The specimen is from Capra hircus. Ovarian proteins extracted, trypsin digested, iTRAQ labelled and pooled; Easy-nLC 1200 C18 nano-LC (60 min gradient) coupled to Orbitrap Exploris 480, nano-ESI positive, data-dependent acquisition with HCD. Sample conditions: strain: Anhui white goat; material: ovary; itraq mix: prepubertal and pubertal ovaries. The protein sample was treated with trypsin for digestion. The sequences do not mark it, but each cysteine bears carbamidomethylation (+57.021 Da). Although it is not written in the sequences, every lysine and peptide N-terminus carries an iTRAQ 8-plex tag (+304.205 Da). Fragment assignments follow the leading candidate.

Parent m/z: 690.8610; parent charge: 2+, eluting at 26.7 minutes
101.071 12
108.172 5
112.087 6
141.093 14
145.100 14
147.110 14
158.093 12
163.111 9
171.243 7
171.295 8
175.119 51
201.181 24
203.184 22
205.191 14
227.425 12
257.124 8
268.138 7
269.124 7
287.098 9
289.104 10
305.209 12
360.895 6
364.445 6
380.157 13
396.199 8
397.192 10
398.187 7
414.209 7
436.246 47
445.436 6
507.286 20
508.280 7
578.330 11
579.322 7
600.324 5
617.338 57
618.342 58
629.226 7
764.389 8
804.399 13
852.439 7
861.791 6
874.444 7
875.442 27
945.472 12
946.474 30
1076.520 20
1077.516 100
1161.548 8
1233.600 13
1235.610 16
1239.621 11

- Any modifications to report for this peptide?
  Nope.

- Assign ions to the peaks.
  617.338 → y5
175.119 → y1
436.246 → b1
507.286 → b2
945.472 → y9
158.093 → y1-NH3
101.071 → Imm-Q
578.330 → b3
764.389 → b5
414.209 → y3-NH3
874.444 → y8
112.087 → Imm-R-NH3

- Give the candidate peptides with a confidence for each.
  MAAADSVQQR
Match confidence: confident
Other possibilities: none

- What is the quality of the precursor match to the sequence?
  The error is -4.3 ppm relative to the theoretical m/z of 690.8640.